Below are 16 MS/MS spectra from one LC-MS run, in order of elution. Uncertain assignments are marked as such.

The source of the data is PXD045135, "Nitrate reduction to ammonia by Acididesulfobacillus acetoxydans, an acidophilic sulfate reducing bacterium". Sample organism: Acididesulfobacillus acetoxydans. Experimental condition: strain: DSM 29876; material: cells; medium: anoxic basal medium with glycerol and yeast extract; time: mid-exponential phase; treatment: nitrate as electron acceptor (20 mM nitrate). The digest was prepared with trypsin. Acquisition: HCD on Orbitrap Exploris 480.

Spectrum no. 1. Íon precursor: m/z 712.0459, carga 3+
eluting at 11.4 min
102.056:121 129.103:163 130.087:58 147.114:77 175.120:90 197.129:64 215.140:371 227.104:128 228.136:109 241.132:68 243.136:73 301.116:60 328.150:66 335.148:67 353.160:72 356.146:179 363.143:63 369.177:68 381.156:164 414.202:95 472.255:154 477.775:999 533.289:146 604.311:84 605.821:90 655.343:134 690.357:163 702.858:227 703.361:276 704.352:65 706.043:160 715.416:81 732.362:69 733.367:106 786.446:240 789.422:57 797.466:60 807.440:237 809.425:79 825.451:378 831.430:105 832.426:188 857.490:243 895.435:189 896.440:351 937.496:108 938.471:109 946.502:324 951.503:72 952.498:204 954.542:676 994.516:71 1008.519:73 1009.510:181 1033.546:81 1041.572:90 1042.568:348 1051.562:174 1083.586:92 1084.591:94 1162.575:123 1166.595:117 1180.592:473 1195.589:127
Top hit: EITERPVPEEPAAERPVSK (0.90)
Modifications: none
Molecular formula: C92H152N26O32
Mass error: +4.3 ppm
Protein's organism: Acididesulfobacillus acetoxydans
Order not shown by the fragments: E1-I2, T3-V7, P8-E9, E14-S18
Peak labels:
102.056: a_1+
129.103: y_1-H2O+
130.087: y_1-NH3+
147.114: y_1+
197.129: internal PV
215.140: a_2+
227.104: internal PE
243.136: b_2+
356.146: internal PEE
369.177: internal EPAA
477.775: y_9++
533.289: y_10-H2O++
655.343: y_12++
706.043: precursor-H2O+++
715.416: y_6+
786.446: y_7+
807.440: b_7-H2O+
825.451: b_7+
857.490: y_8+
937.496: y_17-H2O++
946.502: y_17++
954.542: y_9+
994.516: b_18++
1033.546: b_9-H2O+
1083.586: y_10+
1084.591: y_10+ 13C
1162.575: b_10-H2O+
1180.592: b_10+

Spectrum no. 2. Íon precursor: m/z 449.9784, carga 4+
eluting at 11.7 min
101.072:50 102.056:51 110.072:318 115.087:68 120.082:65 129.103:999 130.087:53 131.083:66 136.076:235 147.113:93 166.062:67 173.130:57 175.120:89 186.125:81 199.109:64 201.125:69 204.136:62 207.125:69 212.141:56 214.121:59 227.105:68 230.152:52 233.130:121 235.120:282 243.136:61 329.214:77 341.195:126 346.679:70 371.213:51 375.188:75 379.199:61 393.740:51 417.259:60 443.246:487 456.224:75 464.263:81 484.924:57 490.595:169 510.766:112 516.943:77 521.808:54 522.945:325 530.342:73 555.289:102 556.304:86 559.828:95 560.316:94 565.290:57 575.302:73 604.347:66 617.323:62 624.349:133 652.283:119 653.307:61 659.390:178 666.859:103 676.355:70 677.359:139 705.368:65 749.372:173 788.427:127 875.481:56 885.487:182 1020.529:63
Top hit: TGDKYSPYPEEINRK (0.99)
Modifications: none
Molecular formula: C79H121N21O27
Mass error: +5.8 ppm
Protein's organism: Acididesulfobacillus acetoxydans
Order not shown by the fragments: T1-Y8, N13-R14
Peak labels:
102.056: immonium E
129.103: y_1-H2O+
130.087: y_1-NH3+
131.083: a_2+
136.076: immonium Y
147.113: y_1+
379.199: internal KYS
417.259: y_3+
443.246: y_7++
530.342: y_4+
659.390: y_5+
788.427: y_6+
885.487: y_7+
Another precursor seems to contribute: TKPHVNVGTIGHVDHGK (4+), giving y_2+ 204.136, b_2+ 230.152, y_3+ 341.195, y_4+ 456.224, b_4+ 464.263, y_5+ 555.289, y_7+ 749.372, y_10+ 1020.529

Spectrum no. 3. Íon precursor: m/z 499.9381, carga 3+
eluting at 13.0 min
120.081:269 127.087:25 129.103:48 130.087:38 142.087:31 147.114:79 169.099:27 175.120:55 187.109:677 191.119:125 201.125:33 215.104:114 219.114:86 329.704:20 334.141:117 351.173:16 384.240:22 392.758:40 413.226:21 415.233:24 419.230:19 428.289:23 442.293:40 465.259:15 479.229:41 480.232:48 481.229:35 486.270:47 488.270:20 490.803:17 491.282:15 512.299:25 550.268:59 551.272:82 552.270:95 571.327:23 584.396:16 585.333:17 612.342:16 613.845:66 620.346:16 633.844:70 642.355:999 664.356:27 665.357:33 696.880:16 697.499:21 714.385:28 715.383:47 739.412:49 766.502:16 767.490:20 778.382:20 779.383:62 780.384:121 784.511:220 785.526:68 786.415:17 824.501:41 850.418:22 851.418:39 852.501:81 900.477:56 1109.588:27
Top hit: DVGGLRPYQVTHR (0.99)
Modifications: none
Molecular formula: C65H104N22O19
Mass error: +5.1 ppm
Protein's organism: Acididesulfobacillus acetoxydans
Order not shown by the fragments: D1-V2, L5-R6, P7-Q9, T11-H12
Peak labels:
175.120: y_1+
187.109: a_2+
201.125: internal VT
215.104: b_2+
384.240: internal GGLR
413.226: y_3+
512.299: y_4+
585.333: y_9++
613.845: y_10++
633.844: y_11-NH3++
642.355: y_11++
900.477: y_7+
Another precursor seems to contribute: FADIAGAM(ox)GK (2+), giving y_1+ 147.114, b_2+ 219.114, b_3+ 334.141, y_3+ 351.173, y_5+ 479.229, y_6+ 550.268, y_8+ 778.382

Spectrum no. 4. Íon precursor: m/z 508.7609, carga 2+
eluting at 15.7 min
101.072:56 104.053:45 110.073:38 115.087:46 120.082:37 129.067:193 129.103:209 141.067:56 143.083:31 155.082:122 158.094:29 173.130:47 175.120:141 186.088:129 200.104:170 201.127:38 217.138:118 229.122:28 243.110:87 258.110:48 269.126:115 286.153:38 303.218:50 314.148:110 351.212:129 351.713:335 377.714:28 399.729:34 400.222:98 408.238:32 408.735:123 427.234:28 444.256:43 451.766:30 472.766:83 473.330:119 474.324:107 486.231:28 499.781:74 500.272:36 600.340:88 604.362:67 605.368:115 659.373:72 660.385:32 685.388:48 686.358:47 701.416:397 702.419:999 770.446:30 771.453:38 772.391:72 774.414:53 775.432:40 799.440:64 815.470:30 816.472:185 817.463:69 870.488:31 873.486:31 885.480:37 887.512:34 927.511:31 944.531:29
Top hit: MLGDPAADVK (0.90)
Modifications: none
Molecular formula: C43H73N11O15S
Mass error: +6.3 ppm
Protein's organism: Acididesulfobacillus acetoxydans
Order not shown by the fragments: G3-D4, P5-K10
Peak labels:
104.053: immonium M
129.103: y_1-H2O+
217.138: a_2+
600.340: y_6+
772.391: y_8+
885.480: y_9+

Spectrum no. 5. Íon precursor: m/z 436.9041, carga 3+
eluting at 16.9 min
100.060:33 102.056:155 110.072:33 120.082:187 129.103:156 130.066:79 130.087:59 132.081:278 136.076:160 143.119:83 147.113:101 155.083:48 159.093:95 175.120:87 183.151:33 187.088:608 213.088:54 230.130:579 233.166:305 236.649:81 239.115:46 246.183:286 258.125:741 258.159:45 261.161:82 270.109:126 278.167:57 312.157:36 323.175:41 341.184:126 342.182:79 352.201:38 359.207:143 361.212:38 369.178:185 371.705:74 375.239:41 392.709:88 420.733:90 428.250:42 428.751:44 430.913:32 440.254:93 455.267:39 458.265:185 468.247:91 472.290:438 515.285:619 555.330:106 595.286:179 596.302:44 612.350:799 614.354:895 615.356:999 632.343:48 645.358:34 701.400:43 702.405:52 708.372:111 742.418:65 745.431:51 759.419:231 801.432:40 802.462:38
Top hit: THLENLEPLSR (0.90)
Modifications: none
Molecular formula: C56H93N17O19
Mass error: +5.4 ppm
Protein's organism: Acididesulfobacillus acetoxydans
Order not shown by the fragments: T1-H2, E4-N5, L9-S10
Peak labels:
102.056: immonium E
110.072: immonium H
175.120: y_1+
236.649: y_4++
239.115: b_2+
352.201: b_3+
375.239: y_3+
455.267: y_4-NH3+
472.290: y_4+
595.286: b_5+
708.372: b_6+
Another precursor seems to contribute: AWVGPDVK (2+), giving y_1+ 147.113, y_2+ 246.183, b_2+ 258.125, y_3+ 361.212, y_4+ 458.265, y_5+ 515.285, y_6+ 614.354

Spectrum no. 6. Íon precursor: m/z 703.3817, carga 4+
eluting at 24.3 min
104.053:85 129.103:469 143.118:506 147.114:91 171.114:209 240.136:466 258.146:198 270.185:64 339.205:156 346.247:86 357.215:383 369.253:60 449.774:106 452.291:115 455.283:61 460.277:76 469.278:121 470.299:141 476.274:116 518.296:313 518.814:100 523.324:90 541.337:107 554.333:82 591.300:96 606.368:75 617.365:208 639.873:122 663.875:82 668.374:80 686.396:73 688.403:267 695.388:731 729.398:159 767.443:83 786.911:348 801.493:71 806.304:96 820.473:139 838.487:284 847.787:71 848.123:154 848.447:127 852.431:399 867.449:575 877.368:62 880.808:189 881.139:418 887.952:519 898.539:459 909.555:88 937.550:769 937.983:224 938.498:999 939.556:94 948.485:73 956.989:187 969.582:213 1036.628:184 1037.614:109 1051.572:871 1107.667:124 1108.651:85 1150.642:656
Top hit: GIVVREPSVVAMDMDNKAPLAVGDKAK (0.99)
Modifications: none
Molecular formula: C121H208N34O38S2
Mass error: +5.2 ppm
Protein's organism: Acididesulfobacillus acetoxydans
Order not shown by the fragments: G1-I2, R5-S8, N16-K17, G23-D24, K25-A26
Peak labels:
104.053: immonium M
129.103: y_1-H2O+
143.118: a_2+
147.114: y_1+
171.114: b_2+
270.185: b_3+
346.247: y_3+
357.215: internal SVVA
369.253: b_4+
449.774: y_9++
460.277: b_9-H2O++
469.278: b_9++
518.296: y_5+
518.814: b_10++
554.333: b_11++
606.368: y_12++
617.365: y_6+
663.875: y_13++
688.403: y_7+
729.398: y_14++
786.911: y_15++
801.493: y_8+
820.473: b_8-H2O+
838.487: b_8+
847.787: y_24+++
848.123: y_24+++ 13C
852.431: y_16++
880.808: y_25+++
881.139: y_25+++ 13C
887.952: y_17++
898.539: y_9+
909.555: a_9+
937.550: b_9+
948.485: b_18-NH3++
956.989: b_18++
969.582: y_10+
1036.628: b_10+
1107.667: b_11+

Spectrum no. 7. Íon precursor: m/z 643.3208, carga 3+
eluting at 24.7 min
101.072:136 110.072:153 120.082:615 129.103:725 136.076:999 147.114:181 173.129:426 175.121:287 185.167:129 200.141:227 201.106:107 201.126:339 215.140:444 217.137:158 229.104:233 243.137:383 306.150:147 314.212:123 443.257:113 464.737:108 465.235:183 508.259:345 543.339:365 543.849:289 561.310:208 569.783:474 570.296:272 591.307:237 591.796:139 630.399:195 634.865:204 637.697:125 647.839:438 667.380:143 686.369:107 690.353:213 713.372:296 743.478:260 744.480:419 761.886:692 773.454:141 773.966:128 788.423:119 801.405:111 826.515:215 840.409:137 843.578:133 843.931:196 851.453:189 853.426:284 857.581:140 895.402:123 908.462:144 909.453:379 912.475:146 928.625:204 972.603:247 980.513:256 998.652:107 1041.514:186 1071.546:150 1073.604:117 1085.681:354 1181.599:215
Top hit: ELYPMIAEKYETTPSR (0.90)
Modifications: none
Molecular formula: C86H134N20O28S
Mass error: +0.4 ppm
Protein's organism: Acididesulfobacillus acetoxydans
Order not shown by the fragments: E1-L2, A7-K9, T12-S15
Peak labels:
136.076: immonium Y
175.121: y_1+
215.140: a_2+
243.137: b_2+
561.310: y_5+
591.307: y_10++
647.839: y_11++
690.353: y_6+
713.372: y_12++
761.886: y_13++
853.426: y_7+
1181.599: y_10+
Another precursor seems to contribute: SILEVNKLTLR (2+), giving b_2+ 201.126, b_3+ 314.212, b_4+ 443.257, y_6+ 744.480, y_9+ 1085.681

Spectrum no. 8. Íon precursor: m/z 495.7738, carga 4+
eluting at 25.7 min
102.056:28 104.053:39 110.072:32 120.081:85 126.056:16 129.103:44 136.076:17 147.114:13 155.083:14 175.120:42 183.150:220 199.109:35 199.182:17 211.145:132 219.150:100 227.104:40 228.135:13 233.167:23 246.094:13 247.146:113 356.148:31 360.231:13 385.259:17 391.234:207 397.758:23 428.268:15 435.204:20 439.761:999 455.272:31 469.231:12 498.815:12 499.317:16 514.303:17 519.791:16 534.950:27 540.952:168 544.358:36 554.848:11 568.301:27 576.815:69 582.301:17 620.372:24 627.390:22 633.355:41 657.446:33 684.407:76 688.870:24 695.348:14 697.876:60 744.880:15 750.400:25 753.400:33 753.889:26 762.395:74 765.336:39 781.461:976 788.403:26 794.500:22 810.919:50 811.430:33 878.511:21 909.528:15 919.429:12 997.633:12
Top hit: VFIPEELNEDHLQLKR (0.99)
Modifications: none
Molecular formula: C89H142N24O27
Mass error: +9.3 ppm
Protein's organism: Acididesulfobacillus acetoxydans
Order not shown by the fragments: V1-F2, Q13-K15
Peak labels:
102.056: immonium E
110.072: immonium H
120.081: immonium F
175.120: y_1+
219.150: a_2+
247.146: b_2+
356.148: internal PEE
360.231: b_3+
397.758: y_6++
455.272: y_7++
469.231: internal IPEE
519.791: y_8++
540.952: y_13+++
544.358: y_4+
568.301: y_9-NH3++
576.815: y_9++
633.355: y_10++
657.446: y_5+
688.870: y_11-H2O++
697.876: y_11++
753.400: y_12-H2O++
753.889: y_12-NH3++
762.395: y_12++
794.500: y_6+
810.919: y_13++
909.528: y_7+
Another precursor seems to contribute: LPPGLELPR (2+), giving b_2+ 211.145, y_3+ 385.259, y_4+ 514.303, y_5+ 627.390, y_6+ 684.407, y_7+ 781.461, y_8+ 878.511

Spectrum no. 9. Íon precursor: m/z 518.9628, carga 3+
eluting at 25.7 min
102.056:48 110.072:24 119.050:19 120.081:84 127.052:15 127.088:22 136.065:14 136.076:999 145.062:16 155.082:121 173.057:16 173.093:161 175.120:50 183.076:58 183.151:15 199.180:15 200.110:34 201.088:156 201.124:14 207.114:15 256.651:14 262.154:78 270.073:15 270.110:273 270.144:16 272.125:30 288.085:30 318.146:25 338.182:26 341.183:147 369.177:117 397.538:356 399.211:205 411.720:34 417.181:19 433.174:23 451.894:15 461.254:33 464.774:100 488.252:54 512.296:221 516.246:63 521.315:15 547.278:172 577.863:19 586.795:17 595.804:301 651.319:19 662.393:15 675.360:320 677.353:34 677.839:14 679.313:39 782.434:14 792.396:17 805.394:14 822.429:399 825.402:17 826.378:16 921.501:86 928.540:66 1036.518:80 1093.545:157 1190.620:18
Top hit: GDDILIPWDRVKK (0.90)
Modifications: none
Molecular formula: C71H115N19O20
Mass error: +6.4 ppm
Protein's organism: Acididesulfobacillus acetoxydans
Order not shown by the fragments: G1-D2, P7-K13
Peak labels:
145.062: a_2+
173.057: b_2+
270.073: b_3-H2O+
288.085: b_3+
464.774: y_7++
521.315: y_8++
577.863: y_9++
928.540: y_7+

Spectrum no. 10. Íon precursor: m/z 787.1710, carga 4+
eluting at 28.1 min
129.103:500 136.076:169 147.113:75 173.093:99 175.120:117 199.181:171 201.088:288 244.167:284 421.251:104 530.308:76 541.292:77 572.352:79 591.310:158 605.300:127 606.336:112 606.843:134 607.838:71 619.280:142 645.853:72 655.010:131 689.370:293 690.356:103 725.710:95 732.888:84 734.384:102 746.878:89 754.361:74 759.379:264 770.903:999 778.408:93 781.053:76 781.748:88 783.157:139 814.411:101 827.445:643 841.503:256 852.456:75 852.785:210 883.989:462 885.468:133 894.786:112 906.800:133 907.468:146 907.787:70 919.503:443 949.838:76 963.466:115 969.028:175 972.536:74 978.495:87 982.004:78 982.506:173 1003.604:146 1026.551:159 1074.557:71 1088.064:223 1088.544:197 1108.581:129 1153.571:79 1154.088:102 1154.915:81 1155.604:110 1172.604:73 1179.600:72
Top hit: AEVKYPDKYDVALLYSSRPAQTAGVFTR (0.90)
Modifications: none
Molecular formula: C143H221N37O43
Mass error: +9.7 ppm
Protein's organism: Acididesulfobacillus acetoxydans
Order not shown by the fragments: A1-E2, V3-K4, P6-D7, K8-Y9, S17-T27
Peak labels:
136.076: immonium Y
173.093: a_2+
175.120: y_1+
201.088: b_2+
591.310: b_5+
605.300: b_10++
619.280: internal PDKYD
645.853: y_12++
689.370: y_13++
690.356: b_12++
734.384: y_7-NH3+
746.878: b_13++
770.903: y_14++
781.748: y_21+++
827.445: y_15++
852.456: y_23+++
852.785: y_23+++ 13C
883.989: y_16++
906.800: y_24+++
919.503: y_17++
963.466: b_17-NH3++
969.028: y_18++
982.506: y_26+++
1026.551: y_19++

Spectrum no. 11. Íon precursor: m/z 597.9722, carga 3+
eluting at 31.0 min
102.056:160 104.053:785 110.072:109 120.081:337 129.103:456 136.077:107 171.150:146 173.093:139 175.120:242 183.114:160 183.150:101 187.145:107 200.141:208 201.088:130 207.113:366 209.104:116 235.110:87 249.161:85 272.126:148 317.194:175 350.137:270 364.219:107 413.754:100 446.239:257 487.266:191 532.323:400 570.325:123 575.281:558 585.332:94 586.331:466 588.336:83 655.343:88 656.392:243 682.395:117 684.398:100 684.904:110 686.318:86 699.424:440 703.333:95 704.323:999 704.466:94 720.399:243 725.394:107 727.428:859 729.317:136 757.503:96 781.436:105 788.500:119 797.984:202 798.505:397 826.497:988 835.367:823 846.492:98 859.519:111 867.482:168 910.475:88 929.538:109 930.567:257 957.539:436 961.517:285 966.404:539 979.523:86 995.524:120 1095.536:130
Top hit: AFRPALAVMMEEEAAR (0.99)
Modifications: none
Molecular formula: C77H126N22O23S2
Mass error: +7.8 ppm
Protein's organism: Acididesulfobacillus acetoxydans
Order not shown by the fragments: A1-L6
Peak labels:
102.056: immonium E
104.053: immonium M
120.081: immonium F
173.093: internal EA-CO
175.120: y_1+
201.088: internal EA
272.126: internal EAA
317.194: y_3+
364.219: b_7++
413.754: b_8++
446.239: y_4+
575.281: y_5+
656.392: b_6+
686.318: y_6-H2O+
704.323: y_6+
727.428: b_7+
798.505: a_8+
826.497: b_8+
835.367: y_7+
929.538: a_9+
957.539: b_9+
966.404: y_8+
Another precursor seems to contribute: SFDFIVASGPR (2+), giving b_2+ 235.110, b_3+ 350.137, y_5+ 487.266, y_6+ 586.331, y_8+ 846.492, y_9+ 961.517

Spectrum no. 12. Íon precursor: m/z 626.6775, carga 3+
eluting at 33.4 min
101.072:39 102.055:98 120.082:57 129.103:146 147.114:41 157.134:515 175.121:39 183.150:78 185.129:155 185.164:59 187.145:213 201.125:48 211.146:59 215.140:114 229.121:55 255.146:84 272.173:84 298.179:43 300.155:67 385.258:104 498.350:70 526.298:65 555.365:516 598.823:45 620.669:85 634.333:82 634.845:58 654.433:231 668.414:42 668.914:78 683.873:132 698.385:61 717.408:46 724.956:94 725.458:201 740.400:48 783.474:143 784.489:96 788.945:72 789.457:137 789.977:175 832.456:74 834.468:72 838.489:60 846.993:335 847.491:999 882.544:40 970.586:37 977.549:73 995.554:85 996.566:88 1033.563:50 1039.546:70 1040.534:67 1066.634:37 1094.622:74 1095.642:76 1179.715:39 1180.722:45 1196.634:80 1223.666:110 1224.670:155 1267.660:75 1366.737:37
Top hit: EAMLNKDVEFIKELAK (0.60); else something else (0.40)
Peak labels:
102.055: a_1+
120.082: immonium F
129.103: y_1-H2O+
147.114: y_1+
201.125: y_2-NH3+
620.669: precursor-H2O+++
717.408: y_12++
977.549: y_8+
Another precursor seems to contribute: ALDEIRPISVEVGLLPR (3+), giving b_2+ 185.129, y_2+ 272.173, b_3+ 300.155, y_3+ 385.258, y_5+ 555.365, y_6+ 654.433, b_6+ 698.385, y_7+ 783.474, y_8+ 882.544, b_9+ 995.554, b_10+ 1094.622, y_11+ 1179.715, b_11+ 1223.666

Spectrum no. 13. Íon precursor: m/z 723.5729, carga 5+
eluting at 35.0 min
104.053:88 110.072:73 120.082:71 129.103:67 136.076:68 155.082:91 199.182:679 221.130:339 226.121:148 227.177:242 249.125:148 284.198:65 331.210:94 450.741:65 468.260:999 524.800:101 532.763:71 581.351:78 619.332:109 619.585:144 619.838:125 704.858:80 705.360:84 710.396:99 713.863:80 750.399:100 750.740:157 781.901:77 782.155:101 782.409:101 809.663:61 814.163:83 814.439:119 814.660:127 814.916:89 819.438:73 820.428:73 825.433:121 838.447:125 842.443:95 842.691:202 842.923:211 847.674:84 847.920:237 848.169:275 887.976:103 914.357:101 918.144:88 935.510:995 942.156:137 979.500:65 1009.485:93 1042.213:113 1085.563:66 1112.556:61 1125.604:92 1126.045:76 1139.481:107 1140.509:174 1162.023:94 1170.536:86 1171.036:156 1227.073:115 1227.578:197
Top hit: LLGMTDHGPSMPGAPTLYHFGNLSALPQELHGVR (0.90)
Modifications: none
Molecular formula: C161H249N45O46S2
Mass error: +8.6 ppm
Protein's organism: Acididesulfobacillus acetoxydans
Order not shown by the fragments: M4-S10, P12-A14, P15-Y18, F20-A25, G32-R34
Peak labels:
104.053: immonium M
110.072: immonium H
120.082: immonium F
136.076: immonium Y
155.082: internal GP
199.182: a_2+
226.121: y_4-NH3++
227.177: b_2+
284.198: b_3+
331.210: y_3+
468.260: y_4+
524.800: y_9++
581.351: y_5+
710.396: y_6+
750.399: y_20+++
750.740: y_20+++ 13C
819.438: y_15++
820.428: y_7-H2O+
825.433: y_23+++
838.447: y_7+
887.976: y_16++
935.510: y_8+
1009.485: b_10+
1140.509: b_11+

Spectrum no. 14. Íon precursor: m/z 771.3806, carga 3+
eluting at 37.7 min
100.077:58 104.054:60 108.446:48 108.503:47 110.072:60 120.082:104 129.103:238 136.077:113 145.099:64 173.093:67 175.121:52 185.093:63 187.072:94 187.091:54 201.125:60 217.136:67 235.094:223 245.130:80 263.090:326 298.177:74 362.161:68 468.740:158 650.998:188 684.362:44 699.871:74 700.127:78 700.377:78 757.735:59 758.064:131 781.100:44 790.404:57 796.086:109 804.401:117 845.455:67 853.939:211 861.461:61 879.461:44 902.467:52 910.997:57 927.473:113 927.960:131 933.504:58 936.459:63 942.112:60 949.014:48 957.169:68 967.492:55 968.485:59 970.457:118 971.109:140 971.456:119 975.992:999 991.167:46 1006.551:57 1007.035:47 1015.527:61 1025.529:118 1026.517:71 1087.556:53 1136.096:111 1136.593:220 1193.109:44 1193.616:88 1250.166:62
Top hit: MMVPFVNETLVDFRQESNR (0.90)
Modifications: none
Molecular formula: C100H158N28O31S2
Mass error: +4.8 ppm
Protein's organism: Acididesulfobacillus acetoxydans
Order not shown by the fragments: N7-D12, F13-N18
Peak labels:
104.054: immonium M
120.082: immonium F
175.121: y_1+
217.136: internal PF-CO
235.094: a_2+
245.130: internal PF
263.090: b_2+
362.161: b_3+
468.740: y_7++
650.998: y_16+++
804.401: y_13++
853.939: y_14++
927.473: y_15++
936.459: y_7+
967.492: y_16-NH3++
975.992: y_16++
1025.529: y_17++

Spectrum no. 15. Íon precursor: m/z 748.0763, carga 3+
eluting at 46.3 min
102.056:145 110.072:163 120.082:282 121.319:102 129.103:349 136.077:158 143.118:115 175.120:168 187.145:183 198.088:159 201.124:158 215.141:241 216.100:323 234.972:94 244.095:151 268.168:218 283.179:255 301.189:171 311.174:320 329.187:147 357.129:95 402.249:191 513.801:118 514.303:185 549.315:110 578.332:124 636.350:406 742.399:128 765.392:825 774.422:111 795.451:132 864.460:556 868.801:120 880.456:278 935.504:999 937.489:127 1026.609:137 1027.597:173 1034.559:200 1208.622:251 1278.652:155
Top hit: GGTLPAVLNAANEVAVESFLNR (0.90)
Modifications: none
Molecular formula: C98H160N28O32
Mass error: +14.1 ppm
Protein's organism: Acididesulfobacillus acetoxydans
Order not shown by the fragments: G1-T3, P5-E13, L20-N21
Peak labels:
102.056: immonium E
120.082: immonium F
175.120: y_1+
187.145: internal TL-CO
198.088: b_3-H2O+
215.141: internal TL
216.100: b_3+
244.095: internal NE
268.168: internal PAV
301.189: a_4+
311.174: b_4-H2O+
329.187: b_4+
402.249: y_3+
549.315: y_4+
578.332: b_7-H2O+
636.350: y_5+
742.399: precursor-NH3+++
765.392: y_6+
864.460: y_7+
935.504: y_8+
1034.559: y_9+
1208.622: b_13+

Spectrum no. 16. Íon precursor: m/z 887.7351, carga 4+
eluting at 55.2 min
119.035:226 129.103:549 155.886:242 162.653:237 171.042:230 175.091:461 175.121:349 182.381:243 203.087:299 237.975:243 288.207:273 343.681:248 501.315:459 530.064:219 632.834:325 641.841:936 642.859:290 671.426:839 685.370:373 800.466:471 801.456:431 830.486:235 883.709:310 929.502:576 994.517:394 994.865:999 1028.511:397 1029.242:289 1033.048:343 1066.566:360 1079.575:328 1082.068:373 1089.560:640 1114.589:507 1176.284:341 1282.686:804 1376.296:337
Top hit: AMSGELPLLQAAQAVGKELLSASPAGQEEGLGGVLR (0.90)
Modifications: none
Molecular formula: C153H259N43O51S
Mass error: +11.2 ppm
Protein's organism: Acididesulfobacillus acetoxydans
Order not shown by the fragments: A1-M2, S3-A22, P24-A25, G26-Q27, G30-L31, G32-V34
Peak labels:
175.091: a_2+
175.121: y_1+
203.087: b_2+
288.207: y_2+
501.315: y_5+
632.834: y_13-H2O++
641.841: y_13++
671.426: y_7+
685.370: y_14++
800.466: y_8+
929.502: y_9+
1114.589: y_11+
1282.686: y_13+